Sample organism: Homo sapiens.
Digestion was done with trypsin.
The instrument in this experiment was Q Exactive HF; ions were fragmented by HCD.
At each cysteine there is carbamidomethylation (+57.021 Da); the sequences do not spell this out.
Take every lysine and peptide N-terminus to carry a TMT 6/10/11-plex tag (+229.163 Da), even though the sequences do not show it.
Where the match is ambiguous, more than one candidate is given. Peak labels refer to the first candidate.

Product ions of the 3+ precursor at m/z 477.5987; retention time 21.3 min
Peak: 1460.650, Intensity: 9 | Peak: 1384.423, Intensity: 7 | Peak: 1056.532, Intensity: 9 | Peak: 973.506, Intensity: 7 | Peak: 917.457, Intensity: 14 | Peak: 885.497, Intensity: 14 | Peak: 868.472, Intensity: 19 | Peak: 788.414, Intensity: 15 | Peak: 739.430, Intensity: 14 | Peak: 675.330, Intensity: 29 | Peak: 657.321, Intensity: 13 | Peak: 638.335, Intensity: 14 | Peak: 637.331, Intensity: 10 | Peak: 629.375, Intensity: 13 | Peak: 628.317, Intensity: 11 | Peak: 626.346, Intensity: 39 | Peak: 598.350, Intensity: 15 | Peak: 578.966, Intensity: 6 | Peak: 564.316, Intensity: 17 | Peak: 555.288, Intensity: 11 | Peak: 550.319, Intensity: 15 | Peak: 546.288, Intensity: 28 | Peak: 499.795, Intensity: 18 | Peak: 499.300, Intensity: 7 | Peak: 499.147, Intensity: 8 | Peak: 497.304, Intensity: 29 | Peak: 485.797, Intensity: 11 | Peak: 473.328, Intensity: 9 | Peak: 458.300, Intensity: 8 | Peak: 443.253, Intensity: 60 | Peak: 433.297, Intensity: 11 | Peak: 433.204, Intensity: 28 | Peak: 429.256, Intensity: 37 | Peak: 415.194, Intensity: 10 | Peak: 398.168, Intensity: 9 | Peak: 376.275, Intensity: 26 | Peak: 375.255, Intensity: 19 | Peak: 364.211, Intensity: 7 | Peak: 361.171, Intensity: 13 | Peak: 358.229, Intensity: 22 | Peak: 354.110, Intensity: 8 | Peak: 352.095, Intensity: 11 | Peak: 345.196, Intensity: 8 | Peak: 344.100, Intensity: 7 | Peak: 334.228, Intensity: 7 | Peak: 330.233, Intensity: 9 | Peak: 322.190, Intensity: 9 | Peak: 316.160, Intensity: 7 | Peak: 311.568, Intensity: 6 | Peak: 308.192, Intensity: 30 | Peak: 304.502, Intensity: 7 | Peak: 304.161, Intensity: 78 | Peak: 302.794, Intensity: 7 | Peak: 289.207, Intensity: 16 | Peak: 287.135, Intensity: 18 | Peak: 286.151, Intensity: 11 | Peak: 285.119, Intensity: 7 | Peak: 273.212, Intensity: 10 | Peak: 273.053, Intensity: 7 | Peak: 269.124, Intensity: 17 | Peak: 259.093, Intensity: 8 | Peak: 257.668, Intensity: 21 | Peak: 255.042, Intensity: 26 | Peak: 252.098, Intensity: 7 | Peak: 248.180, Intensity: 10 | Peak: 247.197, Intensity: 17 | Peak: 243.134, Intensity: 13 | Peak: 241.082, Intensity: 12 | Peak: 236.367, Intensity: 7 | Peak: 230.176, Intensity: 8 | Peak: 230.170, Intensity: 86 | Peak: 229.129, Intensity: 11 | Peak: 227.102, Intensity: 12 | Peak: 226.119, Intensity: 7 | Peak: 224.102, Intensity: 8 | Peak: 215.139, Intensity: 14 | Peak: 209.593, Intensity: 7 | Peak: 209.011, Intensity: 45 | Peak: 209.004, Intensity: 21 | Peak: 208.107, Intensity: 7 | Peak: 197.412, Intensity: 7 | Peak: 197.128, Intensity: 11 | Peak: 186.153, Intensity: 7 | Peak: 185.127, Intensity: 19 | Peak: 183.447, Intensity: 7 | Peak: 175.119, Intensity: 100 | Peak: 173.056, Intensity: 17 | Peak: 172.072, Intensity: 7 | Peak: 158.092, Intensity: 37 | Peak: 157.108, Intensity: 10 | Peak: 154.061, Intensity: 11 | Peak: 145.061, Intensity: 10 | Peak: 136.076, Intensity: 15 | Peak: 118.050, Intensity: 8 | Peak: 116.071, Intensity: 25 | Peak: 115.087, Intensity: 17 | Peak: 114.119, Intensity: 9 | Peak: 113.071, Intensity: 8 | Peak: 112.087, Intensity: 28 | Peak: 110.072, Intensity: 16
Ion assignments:
- y1 +R, 175.119
- y2 +E, 304.161
- y3 +E, 433.204
- y4 +I, 546.288
- y5 +E, 675.330
- y6 +L, 788.414
- y7 +E, 917.457
- b1 +Q, 358.229
- b2++ +R, 257.668
- b3++ +E, 322.190
- b5 +LE, 885.497
- b5++, 443.253
- b6++ +I, 499.795
- b7++ +E, 564.316
- y1-H2O, 157.108
- y1-NH3, 158.092
- y2-H2O, 286.151
- y2-NH3, 287.135
- y3-H2O, 415.194
- y5-H2O, 657.321
- y8-NH3, 1056.532
- b2-NH3, 497.304
- b3-NH3, 626.346
- b4-NH3, 739.430
- b5-NH3, 868.472
- a1, 330.233
- immonium R-NH3, 112.087
- cleaved tag, 230.170
Proposed sequence: QRELEIEER 0.99
Calculated mass: 1429.7728 Da | Precursor error: +1.0 ppm | Backbone bonds with an ion: 8 of 8 | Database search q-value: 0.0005 | Protein match: Eukaryotic translation initiation factor 3 subunit A (EIF3A, Q14152) | Taxon: Homo sapiens | Stretches of unproven order: none